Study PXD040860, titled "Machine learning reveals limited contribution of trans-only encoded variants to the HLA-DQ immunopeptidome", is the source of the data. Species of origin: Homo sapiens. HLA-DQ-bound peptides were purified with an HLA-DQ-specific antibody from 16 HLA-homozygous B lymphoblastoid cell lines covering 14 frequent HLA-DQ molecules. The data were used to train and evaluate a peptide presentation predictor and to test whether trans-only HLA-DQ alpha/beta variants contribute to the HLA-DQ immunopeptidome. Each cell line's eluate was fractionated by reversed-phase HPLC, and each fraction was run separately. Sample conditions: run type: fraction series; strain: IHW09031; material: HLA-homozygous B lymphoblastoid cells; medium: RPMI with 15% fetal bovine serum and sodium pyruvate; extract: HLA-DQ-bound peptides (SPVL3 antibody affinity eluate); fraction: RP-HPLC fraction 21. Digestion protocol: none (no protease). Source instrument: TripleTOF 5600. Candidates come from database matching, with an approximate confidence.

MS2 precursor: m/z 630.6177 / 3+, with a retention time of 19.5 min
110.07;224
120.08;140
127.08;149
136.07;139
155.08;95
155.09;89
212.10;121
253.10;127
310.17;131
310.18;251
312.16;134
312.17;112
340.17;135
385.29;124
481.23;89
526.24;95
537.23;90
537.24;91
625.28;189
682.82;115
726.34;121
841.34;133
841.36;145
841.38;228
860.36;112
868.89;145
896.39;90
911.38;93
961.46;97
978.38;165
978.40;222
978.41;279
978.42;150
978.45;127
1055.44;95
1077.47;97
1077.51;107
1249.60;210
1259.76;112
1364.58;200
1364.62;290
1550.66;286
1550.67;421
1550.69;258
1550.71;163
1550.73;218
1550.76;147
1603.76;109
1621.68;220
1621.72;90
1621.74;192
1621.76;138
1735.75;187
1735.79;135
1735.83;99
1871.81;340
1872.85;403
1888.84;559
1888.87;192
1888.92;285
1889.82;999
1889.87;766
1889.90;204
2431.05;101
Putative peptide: GPNAWDTAVHDASEEYK
Probability: 0.99
Elemental formula: C82H116N22O30; Calculated monoisotopic mass: 1888.8228 Da; Precursor mass error: +4.5 ppm; Cleavages seen: 10 of 16; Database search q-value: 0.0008; Protein: Transmembrane protein 222 (TMEM222, Q9H0R3); Organism: Homo sapiens; Precursor neutral mass: 1888.831 Da
Annotated peaks:
* 110.07 = immonium H
* 127.08 = a2+
* 155.08 = b2+
* 310.18 = y2+
* 312.16 = a4+
* 340.17 = b4+
* 526.24 = b5+
* 625.28 = y11++
* 682.82 = y12++
* 726.34 = y6+
* 841.36 = y7+
* 978.41 = y8+
* 1077.47 = y9+
* 1249.60 = y11+
* 1364.58 = y12+
* 1550.67 = y13+
* 1603.76 = y14-H2O+
* 1621.72 = y14+
* 1735.75 = y15+
* 1889.82 = precursor+